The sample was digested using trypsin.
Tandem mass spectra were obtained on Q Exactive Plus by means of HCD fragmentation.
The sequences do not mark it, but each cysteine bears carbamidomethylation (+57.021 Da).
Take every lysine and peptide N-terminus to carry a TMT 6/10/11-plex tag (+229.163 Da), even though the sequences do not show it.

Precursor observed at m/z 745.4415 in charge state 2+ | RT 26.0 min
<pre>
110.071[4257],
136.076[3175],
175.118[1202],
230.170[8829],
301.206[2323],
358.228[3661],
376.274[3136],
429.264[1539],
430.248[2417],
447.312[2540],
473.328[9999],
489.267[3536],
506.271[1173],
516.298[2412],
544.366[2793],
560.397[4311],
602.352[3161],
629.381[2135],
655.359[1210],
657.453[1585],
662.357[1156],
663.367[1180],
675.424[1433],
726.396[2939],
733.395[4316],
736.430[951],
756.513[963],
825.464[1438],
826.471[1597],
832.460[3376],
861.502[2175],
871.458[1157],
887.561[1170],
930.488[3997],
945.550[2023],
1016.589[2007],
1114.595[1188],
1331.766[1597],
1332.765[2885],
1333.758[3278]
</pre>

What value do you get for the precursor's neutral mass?
Result 1488.868 Da; calc: (m/z − 1.00728) × 2.

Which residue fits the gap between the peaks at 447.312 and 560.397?
Measured gap 113.085 versus residue mass 113.084: a match to leucine or isoleucine (L/I).

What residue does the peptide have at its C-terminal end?
Lysine (K)

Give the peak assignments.
376.27 y1; 447.31 y2; 560.40 y3; 675.42 y4; 861.50 y5; 301.21 b1; 429.26 b2; 516.30 b3; 629.38 b4; 930.49 b6; 736.43 precursor-H2O++; 230.17 tag ion

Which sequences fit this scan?
1. AQSIWDIAK (99%)

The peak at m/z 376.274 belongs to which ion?
At m/z 376.274: y1, corresponding to the last residue (K), charge 1+.

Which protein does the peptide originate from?
Cysteine--tRNA ligase (cysS, A0A5P6NFQ8), residues 96 to 104.